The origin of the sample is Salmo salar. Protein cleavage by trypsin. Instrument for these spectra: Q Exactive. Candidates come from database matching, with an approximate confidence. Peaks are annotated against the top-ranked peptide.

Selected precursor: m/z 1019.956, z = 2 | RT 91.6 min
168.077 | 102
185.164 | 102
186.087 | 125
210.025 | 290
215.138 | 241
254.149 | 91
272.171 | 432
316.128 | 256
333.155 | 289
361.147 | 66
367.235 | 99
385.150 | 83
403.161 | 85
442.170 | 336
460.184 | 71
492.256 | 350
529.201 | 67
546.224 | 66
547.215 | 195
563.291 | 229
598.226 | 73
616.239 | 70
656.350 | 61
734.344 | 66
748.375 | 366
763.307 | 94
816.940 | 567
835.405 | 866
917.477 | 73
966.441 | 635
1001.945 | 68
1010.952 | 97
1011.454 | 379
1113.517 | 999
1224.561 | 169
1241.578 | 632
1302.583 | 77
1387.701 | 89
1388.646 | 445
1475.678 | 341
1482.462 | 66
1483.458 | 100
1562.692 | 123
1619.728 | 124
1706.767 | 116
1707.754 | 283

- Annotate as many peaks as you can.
  168.077 (b(2)-H2O) | 186.087 (b(2)) | 272.171 (y(2)) | 316.128 (b(3)-NH3) | 333.155 (b(3)) | 403.161 (b(4)-NH3) | 460.184 (b(5)-NH3) | 492.256 (y(4)) | 546.224 (b(6)-H2O) | 547.215 (b(6)-NH3) | 563.291 (y(5)) | 748.375 (y(7)) | 835.405 (y(8)) | 966.441 (y(9)) | 1010.952 (p-H2O^2) | 1011.454 (p-NH3^2) | 1113.517 (y(10)) | 1224.561 (y(11)-NH3) | 1241.578 (y(11)) | 1388.646 (y(12)) | 1475.678 (y(13)) | 1562.692 (y(14)) | 1619.728 (y(15)) | 1706.767 (y(16))

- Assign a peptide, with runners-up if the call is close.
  {"QGFSGSSFQFMSGQAGYPR": 0.99}

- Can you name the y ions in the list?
  y2, y4, y5, y7, y8, y9, y10, y11, y12, y13, y14, y15 and y16.

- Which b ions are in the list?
  b2 and b3.